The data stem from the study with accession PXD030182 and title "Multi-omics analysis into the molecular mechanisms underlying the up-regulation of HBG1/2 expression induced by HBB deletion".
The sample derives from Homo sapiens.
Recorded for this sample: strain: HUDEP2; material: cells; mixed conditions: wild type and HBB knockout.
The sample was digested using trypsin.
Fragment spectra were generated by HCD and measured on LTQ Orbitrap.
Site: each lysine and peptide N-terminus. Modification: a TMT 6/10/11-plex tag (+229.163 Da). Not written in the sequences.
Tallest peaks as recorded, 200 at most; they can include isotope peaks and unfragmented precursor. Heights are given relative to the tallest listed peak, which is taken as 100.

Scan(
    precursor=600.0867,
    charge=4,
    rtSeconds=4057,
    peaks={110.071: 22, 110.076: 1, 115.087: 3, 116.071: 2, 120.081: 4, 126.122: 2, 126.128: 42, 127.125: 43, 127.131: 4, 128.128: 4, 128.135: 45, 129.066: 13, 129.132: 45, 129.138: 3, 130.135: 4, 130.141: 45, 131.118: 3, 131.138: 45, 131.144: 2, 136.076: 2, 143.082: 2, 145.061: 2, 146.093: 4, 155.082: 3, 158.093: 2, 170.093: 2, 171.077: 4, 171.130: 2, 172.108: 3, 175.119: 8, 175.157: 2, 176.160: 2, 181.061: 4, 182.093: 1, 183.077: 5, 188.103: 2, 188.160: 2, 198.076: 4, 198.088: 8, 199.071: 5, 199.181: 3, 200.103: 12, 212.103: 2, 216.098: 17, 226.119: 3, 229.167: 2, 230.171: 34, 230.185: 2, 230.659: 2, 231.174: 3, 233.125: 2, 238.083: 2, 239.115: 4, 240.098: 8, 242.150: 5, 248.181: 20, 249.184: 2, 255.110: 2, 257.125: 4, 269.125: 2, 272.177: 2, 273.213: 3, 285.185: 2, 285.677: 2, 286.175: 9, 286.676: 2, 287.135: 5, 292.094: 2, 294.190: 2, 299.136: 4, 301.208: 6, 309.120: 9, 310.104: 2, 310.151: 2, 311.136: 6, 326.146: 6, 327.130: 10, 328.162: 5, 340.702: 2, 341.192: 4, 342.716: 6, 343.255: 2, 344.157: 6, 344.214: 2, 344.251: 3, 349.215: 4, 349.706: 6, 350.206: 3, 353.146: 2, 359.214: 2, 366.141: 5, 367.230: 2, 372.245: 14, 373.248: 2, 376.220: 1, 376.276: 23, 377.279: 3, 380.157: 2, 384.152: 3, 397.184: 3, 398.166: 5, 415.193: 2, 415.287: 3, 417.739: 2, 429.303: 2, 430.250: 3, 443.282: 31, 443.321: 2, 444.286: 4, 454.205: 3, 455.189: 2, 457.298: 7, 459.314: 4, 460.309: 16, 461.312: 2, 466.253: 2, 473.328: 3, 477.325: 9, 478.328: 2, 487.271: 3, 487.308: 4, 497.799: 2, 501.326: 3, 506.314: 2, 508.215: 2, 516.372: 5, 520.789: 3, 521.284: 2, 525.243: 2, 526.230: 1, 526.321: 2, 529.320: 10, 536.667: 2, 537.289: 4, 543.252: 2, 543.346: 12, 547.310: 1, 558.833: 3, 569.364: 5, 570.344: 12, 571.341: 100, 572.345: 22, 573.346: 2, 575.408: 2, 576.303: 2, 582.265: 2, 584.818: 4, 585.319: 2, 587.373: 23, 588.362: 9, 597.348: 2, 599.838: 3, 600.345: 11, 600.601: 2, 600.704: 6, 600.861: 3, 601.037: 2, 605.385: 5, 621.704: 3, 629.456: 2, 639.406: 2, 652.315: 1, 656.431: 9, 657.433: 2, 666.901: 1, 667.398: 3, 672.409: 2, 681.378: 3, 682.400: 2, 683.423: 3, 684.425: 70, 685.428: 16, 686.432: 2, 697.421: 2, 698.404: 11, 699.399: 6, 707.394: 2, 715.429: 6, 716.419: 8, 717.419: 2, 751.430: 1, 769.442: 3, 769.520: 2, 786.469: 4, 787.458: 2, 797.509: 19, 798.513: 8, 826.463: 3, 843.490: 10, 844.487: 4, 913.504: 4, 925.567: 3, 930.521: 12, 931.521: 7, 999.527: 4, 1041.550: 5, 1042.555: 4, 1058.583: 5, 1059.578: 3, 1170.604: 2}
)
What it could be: not identified
Precursor neutral mass: 2396.318 Da